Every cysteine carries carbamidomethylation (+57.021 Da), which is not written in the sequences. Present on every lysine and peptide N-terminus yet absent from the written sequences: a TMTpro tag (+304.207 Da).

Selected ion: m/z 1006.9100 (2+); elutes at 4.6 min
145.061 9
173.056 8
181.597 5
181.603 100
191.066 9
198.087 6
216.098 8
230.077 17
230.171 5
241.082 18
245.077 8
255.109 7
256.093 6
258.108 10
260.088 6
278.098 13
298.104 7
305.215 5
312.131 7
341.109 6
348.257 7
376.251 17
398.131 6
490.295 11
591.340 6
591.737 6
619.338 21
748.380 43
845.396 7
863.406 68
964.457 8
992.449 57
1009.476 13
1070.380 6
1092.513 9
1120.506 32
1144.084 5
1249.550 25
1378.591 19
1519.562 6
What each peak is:
191.066	y2 +GD
278.098	y3 +S
376.251	b1 +A
490.295	b2 +N
619.338	b3 +E
748.380	b4 +E
863.406	b5 +D
992.449	b6 +E
1120.506	b7 +Q
1249.550	b8 +E
1378.591	b9 +E
173.056	y2-H2O
260.088	y3-H2O
845.396	b5-H2O
348.257	a1
591.340	a3
964.457	a6
1092.513	a7
145.061	SG internal
198.087	GAS-H2O internal
216.098	GAS internal
230.077	GGD internal
245.077	ED internal
258.108	EQ internal
305.215	tag ion
Sequences that fit:
#1 ANEEDEQEEGGDGASGD, probability 99%
Monoisotopic mass: 2011.8051 Da
Mass error: +0.2 ppm
Intensity explained: 68%
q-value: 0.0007
Protein: 28 kDa heat- and acid-stable phosphoprotein (Pdap1, Q3UHX2)
Residues: 34-50
Observed mass: 2011.805 Da
Specificity: one end was not made by the enzyme

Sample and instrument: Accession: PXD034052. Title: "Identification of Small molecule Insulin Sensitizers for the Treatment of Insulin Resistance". Source species: Mus musculus. The study develops a luminescence-based high-throughput assay for GLUT4 translocation and identifies a small-molecule insulin sensitizer that acts through Unc119 proteins, independently of PPAR. Proteomics samples were TMTpro 16-plex labelled, pooled and fractionated, so each run holds a mix of conditions. Conditions of this sample: multiplex: pooled TMTpro-16plex channels of mixed experimental conditions. Proteins were digested with trypsin. Instrument: Orbitrap Eclipse; fragmentation: HCD.